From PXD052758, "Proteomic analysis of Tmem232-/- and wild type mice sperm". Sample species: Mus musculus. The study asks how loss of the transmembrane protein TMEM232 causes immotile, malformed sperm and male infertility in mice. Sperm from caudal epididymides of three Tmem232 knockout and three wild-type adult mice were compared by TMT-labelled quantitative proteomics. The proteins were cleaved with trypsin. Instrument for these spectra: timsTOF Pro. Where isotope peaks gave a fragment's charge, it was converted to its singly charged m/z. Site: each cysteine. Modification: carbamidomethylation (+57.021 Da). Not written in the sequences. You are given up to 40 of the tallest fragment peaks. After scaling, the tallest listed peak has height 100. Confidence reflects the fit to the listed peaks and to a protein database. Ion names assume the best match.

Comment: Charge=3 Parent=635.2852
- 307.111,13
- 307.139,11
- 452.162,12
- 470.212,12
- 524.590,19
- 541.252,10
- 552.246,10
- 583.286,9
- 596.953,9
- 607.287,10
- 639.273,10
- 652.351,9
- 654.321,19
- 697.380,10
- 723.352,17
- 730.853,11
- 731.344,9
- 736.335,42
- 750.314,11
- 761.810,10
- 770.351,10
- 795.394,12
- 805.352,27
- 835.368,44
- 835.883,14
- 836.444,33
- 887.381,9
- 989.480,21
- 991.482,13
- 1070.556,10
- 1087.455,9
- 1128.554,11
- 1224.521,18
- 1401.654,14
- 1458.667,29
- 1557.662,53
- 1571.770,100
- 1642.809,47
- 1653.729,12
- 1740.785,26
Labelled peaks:
y15-H3PO4+ 1571.77
y16-H3PO4+ 1642.81
y15++ 835.37
y7+ 736.34
y14-H3PO4+ 1458.67
y8-H3PO4+ 805.35
y16+ 1740.79
y10-H3PO4+ 989.48
y11+ 1224.52
y13-H3PO4+ 1401.65
y8++ 452.16
internal-GFQH 470.21
y2+ 307.14
y13++ 750.31
y5+ 552.25
b10-H3PO4+ 1070.56
y6+ 639.27
y10+ 1087.46
Candidate: YALGFQHALS[Phospho]PSASSCK
Assignment confidence: very strong
Elemental formula: C80H123N22O28PS | Monoisotopic mass: 1902.8335 Da | Mass error: +0.1 ppm | Cleavages seen: 10 of 16 | Source protein: A-kinase anchor protein 4 (Akap4, Q60662) | Order taken from the database: L3-G4, F5-Q6, A8-L9, A13-S15, C16-K17